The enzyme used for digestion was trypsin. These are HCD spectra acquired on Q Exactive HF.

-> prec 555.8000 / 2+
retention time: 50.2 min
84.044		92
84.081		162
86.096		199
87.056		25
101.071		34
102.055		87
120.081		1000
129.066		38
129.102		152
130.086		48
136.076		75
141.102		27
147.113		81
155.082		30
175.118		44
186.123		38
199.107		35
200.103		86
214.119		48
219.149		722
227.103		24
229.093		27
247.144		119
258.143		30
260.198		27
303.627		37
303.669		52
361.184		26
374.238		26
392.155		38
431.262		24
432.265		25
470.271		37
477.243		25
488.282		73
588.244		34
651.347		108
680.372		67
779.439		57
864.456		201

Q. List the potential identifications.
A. FVGGVYGGNIK (firm, 99%)

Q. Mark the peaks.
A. K-NH3 immonium = 84.08, L/I immonium = 86.10, N immonium = 87.06, F immonium = 120.08, y(1)-H2O = 129.10, y(1)-NH3 = 130.09, Y immonium = 136.08, y(1) = 147.11, internal-VGG = 214.12, a(2) = 219.15, internal-GGN = 229.09, b(2) = 247.14, y(2) = 260.20, b(4) = 361.18, y(3) = 374.24, internal-YGGN = 392.16, y(4) = 431.26, y(5) = 488.28, y(6) = 651.35, y(9) = 864.46

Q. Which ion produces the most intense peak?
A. Ion: F immonium. m/z: 120.081. Corresponds to the immonium ion of phenylalanine.

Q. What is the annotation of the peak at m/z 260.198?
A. The peak at m/z 260.198 is the ion y(2), which here means the last 2 residues (IK), charge 1+.